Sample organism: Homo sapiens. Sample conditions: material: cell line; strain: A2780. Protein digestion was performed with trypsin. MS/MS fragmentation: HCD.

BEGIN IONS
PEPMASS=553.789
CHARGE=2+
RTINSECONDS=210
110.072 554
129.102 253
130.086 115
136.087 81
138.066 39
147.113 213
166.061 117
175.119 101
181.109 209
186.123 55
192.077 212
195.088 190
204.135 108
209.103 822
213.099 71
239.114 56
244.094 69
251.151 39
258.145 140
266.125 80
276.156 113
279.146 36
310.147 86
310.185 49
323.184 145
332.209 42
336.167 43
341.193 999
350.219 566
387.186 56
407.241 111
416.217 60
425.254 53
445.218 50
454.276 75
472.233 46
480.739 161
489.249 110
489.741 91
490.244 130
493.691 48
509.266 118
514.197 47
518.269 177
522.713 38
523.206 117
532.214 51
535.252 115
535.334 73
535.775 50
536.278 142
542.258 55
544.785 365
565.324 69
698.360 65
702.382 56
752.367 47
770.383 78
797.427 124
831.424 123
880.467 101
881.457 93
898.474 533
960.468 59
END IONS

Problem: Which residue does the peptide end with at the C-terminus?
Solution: It is lysine (K).

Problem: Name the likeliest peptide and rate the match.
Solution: AHTVRHEEK (0.99)

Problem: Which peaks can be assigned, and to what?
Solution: 209.103: b2 | 110.072: H immonium | 898.474: y7 | 544.785: precursor-H2O++ | 129.102: y1-H2O | 147.113: y1 | 181.109: a2 | 518.269: y8++ | 480.739: b8++ | 258.145: y2-H2O | 797.427: y6 | 831.424: b7 | 509.266: y8-H2O++ | 130.086: y1-NH3 | 276.156: y2 | 880.467: y7-H2O | 881.457: y7-NH3 | 565.324: b5 | 698.360: y5 | 416.217: b7++ | 960.468: b8 | 387.186: y3-H2O | 702.382: b6 | 239.114: int HT | 542.258: y4

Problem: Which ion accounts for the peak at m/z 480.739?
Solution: m/z 480.739: b8++, the first 8 residues (AHTVRHEE), charge 2+.

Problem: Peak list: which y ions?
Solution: y1, y2, y4, y5, y6, y7 and y8.

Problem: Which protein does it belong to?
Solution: Myc-associated zinc finger protein (MAZ, P56270), residues 383 to 391.